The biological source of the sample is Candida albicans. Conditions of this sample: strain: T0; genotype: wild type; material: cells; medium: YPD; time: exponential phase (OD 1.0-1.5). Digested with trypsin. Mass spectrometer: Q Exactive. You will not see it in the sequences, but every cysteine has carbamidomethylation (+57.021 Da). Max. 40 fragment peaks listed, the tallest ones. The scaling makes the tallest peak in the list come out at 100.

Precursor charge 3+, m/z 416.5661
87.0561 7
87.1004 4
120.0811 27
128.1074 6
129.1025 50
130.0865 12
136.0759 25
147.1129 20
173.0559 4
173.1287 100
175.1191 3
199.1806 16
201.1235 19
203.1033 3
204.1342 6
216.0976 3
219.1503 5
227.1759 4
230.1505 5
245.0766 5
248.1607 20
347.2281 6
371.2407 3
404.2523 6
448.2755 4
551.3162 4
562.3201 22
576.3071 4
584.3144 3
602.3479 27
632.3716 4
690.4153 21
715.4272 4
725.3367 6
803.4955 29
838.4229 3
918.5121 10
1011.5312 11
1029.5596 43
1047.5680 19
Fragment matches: 173.1287 -> a2 | 129.1025 -> y1-18 | 1029.5596 -> y9-18 | 803.4955 -> y7 | 562.3201 -> y5 | 690.4153 -> y6 | 248.1607 -> y2 | 147.1129 -> y1 | 1047.5680 -> y9 | 201.1235 -> b2 | 130.0865 -> y1-17 | 87.0561 -> imm N | 347.2281 -> y3 | 230.1505 -> y2-18 | 245.0766 -> int(ED) | 448.2755 -> y4 | 216.0976 -> int(NT)
Proposed peptide: SIEDLKNTVTK, high, 99%
Theoretical neutral mass: 1246.6769 Da; Precursor mass error: -0.3 ppm; Matched intensity: 67%; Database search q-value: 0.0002; Measured neutral mass: 1246.676 Da; Order taken from the database: S1-I2, E3-D4